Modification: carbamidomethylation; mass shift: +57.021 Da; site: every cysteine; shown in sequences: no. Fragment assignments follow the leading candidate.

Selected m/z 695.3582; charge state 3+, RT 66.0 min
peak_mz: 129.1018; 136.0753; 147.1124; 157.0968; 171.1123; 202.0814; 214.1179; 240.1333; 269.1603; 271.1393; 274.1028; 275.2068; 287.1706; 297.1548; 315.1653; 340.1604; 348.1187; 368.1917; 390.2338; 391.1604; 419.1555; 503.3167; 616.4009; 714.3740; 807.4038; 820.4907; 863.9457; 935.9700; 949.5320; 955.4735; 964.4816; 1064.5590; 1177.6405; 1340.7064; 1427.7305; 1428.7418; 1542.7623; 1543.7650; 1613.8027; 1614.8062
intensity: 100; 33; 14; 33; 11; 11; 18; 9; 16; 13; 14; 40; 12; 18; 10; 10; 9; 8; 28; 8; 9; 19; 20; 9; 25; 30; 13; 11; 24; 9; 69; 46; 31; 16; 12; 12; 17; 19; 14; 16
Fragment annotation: 129.1018 a1 | 136.0753 Imm-Y | 147.1124 y1 | 157.0968 b1 | 202.0814 internal GGS | 214.1179 b2 | 271.1393 b3 | 274.1028 internal ADS | 275.2068 y2 | 315.1653 internal GGSL | 340.1604 b4-H2O | 390.2338 y3 | 503.3167 y4 | 616.4009 y5 | 714.3740 y12++ | 807.4038 y14++ | 820.4907 y7 | 863.9457 y15++ | 935.9700 y17++ | 949.5320 y8 | 955.4735 y18-H2O++ | 964.4816 y18++ | 1064.5590 y9 | 1177.6405 y10 | 1340.7064 y11 | 1427.7305 y12 | 1428.7418 y12 13C | 1542.7623 y13 | 1543.7650 y13 13C | 1613.8027 y14 | 1614.8062 y14 13C
Hits:
- (+43.01)-LGGSLADSYLDEGFLLDKK (prob. 0.99)
Modified residues: carbamylation on the N-terminus
Chemical formula: C93H146N22O32
Calculated monoisotopic mass: 2083.0474 Da
Error: +2.6 ppm
Bonds covered: 17 of 18
Protein's organism: Homo sapiens
Precursor neutral mass: 2083.053 Da

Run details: The sample originates from Homo sapiens. Experimental condition: clinical group: histologically normal; time: fetal; material: testis; extract: basic reversed-phase peptide fractionation; method: basic reversed-phase fractionation, LTQ Orbitrap Elite; fraction: 10. Protein cleavage by trypsin. Note that fragmentation was by HCD.